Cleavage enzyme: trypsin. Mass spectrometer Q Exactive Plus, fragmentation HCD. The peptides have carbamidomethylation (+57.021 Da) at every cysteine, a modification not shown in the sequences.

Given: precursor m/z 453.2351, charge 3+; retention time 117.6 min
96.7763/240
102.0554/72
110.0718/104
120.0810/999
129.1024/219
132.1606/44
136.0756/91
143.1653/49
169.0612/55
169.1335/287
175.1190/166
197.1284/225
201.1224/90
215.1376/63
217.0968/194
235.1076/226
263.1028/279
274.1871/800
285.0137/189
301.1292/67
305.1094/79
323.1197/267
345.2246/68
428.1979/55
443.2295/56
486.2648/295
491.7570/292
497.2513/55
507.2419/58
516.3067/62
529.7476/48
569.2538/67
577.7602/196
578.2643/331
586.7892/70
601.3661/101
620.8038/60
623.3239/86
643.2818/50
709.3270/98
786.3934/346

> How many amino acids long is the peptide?
Peptide length = 11 residues.

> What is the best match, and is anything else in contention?
FDIPVYHPDVR - 99%

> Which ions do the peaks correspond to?
110.07  imm(H)
120.08  imm(F)
136.08  imm(Y)
169.13  internal PV-CO
175.12  y1+
197.13  internal PV
235.11  a2+
263.10  b2+
274.19  y2+
301.13  internal YH
443.23  y7++
486.26  y4+
491.76  y8++
497.25  internal PVYH
623.32  y5+
709.33  internal PVYHPD
786.39  y6+

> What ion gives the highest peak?
What appears at m/z 120.0810 is imm(F), namely the immonium ion of phenylalanine.

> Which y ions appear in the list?
y1, y2, y4, y5, y6, y7 and y8.